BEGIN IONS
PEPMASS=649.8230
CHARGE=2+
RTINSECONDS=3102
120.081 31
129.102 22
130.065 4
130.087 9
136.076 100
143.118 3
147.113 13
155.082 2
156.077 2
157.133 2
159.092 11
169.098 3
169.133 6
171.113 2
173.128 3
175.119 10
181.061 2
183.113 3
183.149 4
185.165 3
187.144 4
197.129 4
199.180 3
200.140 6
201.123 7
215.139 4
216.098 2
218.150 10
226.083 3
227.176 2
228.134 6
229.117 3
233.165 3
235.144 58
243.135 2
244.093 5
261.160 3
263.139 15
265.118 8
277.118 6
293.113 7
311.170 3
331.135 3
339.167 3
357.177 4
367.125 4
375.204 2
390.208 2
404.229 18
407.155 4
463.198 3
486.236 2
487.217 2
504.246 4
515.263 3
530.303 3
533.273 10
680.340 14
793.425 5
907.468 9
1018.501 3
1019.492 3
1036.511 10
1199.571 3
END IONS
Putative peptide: VYENLFEWAK (almost certain, 99%)
Mods: none
Chemical formula: C63H87N13O17
Explained intensity: 82%
Backbone bonds with an ion: 9 of 9
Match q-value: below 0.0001
Measured neutral mass: 1297.631 Da
Residues the ladder does not order: none
Matched peaks:
immonium F: 120.081
y1-H2O: 129.102
y1-NH3: 130.087
immonium Y: 136.076
y1: 147.113
immonium W: 159.092
y2-H2O: 200.140
y2-NH3: 201.123
internal-EN-CO: 216.098
y2: 218.150
internal-EN-H2O: 226.083
internal-NL: 228.134
internal-LF-CO: 233.165
a2: 235.144
internal-EN: 244.093
internal-LF: 261.160
b2: 263.139
internal-YE-CO: 265.118
internal-FE: 277.118
internal-YE: 293.113
internal-ENL-H2O: 339.167
internal-ENL: 357.177
internal-NLF: 375.204
y3: 404.229
internal-YEN: 407.155
internal-FEW: 463.198
internal-ENLF: 504.246
y4-H2O: 515.263
y4: 533.273
y5: 680.340
y6: 793.425
y7: 907.468
y8-H2O: 1018.501
y8-NH3: 1019.492
y8: 1036.511
y9: 1199.571

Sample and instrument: The sample comes from Mus musculus. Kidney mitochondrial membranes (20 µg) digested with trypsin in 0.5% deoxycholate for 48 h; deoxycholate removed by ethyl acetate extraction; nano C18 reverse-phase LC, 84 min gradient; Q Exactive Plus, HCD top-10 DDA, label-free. The sample: material: kidney mitochondrial membranes; genotype: wild type; health: healthy; time: age 4-5 weeks. Digest: trypsin. Fragmentation method: HCD.